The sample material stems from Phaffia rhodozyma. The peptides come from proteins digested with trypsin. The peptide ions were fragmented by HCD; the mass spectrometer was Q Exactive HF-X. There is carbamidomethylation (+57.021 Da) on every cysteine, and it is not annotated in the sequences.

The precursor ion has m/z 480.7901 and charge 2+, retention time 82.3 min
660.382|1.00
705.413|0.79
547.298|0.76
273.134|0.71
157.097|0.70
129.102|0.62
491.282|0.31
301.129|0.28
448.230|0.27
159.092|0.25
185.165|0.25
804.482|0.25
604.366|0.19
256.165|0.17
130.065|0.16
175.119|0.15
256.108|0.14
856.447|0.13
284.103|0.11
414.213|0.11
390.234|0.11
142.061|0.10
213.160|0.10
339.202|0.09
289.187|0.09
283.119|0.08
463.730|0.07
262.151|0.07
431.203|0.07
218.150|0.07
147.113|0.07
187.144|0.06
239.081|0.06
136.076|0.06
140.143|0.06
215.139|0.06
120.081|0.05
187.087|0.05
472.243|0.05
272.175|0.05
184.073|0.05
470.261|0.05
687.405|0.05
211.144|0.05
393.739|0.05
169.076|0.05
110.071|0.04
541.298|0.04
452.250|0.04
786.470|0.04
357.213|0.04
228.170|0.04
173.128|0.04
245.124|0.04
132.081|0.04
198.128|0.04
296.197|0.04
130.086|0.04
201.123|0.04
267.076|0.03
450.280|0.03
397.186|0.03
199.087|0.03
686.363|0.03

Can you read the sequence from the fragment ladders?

The precursor, m/z 480.7901 with charge state 2+, has neutral mass 959.566 Da.

y ladder, starting at 19.018 for water plus a proton, read from the C-terminus:
y1 147.113: +128.095 = K
y2 218.150: +71.037 = A
y3 289.187: +71.037 = A
y4 390.234: +101.047 = T
y5 491.282: +101.048 = T
y6 604.366: +113.084 = L/I
y7 705.413: +101.047 = T
y8 804.482: +99.069 = V
Gap between the last y ion and the whole peptide (MH+): 156.09 = a gap consistent with R, or G + V

For the b series, read from the N-terminus and start from a proton (1.007):
b? 157.097: +156.090 = a gap consistent with R, or G + V
b? 256.165: +99.068 = V
b? 357.213: +101.048 = T

Partial sequence: [156.090 Da]VTLTTAAK. Any L could be I.

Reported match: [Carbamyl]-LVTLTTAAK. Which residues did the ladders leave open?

[Carbamyl]-L accounts for the 156.090 gap (calc. 156.090).
Its calculated mass is 959.565 Da, and the precursor gives 959.566.

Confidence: high, 85%
Identified fragments: 129.102 -> a1, 130.086 -> y1-NH3, 147.113 -> y1, 157.097 -> b1, 201.123 -> y2-NH3, 218.150 -> y2, 228.170 -> a2, 256.165 -> b2, 289.187 -> y3, 339.202 -> b3-H2O, 357.213 -> b3, 390.234 -> y4, 393.739 -> y8-H2O²⁺, 491.282 -> y5, 604.366 -> y6, 687.405 -> y7-H2O, 705.413 -> y7, 786.470 -> y8-H2O, 804.482 -> y8